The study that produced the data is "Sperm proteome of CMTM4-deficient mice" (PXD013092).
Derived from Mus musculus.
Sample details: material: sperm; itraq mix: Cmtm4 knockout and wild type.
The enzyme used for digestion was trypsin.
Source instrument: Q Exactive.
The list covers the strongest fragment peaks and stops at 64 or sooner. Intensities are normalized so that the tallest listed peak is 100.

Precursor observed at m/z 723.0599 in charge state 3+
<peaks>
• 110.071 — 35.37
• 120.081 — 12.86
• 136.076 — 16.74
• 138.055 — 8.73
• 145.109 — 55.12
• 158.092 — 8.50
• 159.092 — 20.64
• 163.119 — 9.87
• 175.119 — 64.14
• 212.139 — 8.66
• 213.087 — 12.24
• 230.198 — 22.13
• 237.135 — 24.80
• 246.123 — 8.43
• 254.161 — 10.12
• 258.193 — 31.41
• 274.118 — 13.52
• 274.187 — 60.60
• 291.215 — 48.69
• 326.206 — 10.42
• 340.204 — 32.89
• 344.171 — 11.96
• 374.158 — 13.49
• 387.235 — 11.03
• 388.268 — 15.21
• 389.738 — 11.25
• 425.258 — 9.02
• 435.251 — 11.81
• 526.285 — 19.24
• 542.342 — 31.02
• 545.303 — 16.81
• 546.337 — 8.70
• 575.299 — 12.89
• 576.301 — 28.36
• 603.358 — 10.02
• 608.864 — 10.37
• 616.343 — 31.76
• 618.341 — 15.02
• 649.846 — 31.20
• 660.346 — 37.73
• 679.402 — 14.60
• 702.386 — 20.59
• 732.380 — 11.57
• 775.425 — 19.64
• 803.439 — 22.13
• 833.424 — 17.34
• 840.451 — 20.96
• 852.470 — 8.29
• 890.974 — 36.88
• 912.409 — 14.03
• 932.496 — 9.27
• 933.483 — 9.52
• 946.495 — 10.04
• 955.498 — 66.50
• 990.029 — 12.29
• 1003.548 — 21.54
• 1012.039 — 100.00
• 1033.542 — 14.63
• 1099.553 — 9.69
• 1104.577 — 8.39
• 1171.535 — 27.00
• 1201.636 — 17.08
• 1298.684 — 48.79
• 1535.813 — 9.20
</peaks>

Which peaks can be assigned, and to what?
145.109 cleaved tag | 158.092 y1-17 | 159.092 imm W | 175.119 y1 | 230.198 a1 | 246.123 SW-28 internal | 254.161 PR internal | 258.193 b1 | 274.118 SW internal | 344.171 y2-17 | 387.235 b2 | 435.251 b7^2 | 545.303 b4 | 616.343 b5 | 618.341 y5 | 649.846 y12^2 | 732.380 y6 | 775.425 b14^2 | 833.424 y7 | 840.451 y16^2 | 852.470 b7-17 | 890.974 y17^2 | 932.496 y8 | 946.495 y18-18^2 | 955.498 y18^2 | 1033.542 y9 | 1104.577 y10 | 1201.636 y11 | 1298.684 y12

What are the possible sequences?
- [+144.1021]-LETGAPRPPATVTNAVSWR [99%]

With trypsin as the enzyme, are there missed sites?
No missed cleavages.

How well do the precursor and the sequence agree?
Theory gives m/z 723.0629; the error is then -4.1 ppm.

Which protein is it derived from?
AP-1 complex subunit mu-1 (Ap1m1, P35585), residues 142 to 160.

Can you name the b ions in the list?
b1, b2, b4, b5, b7 and b14.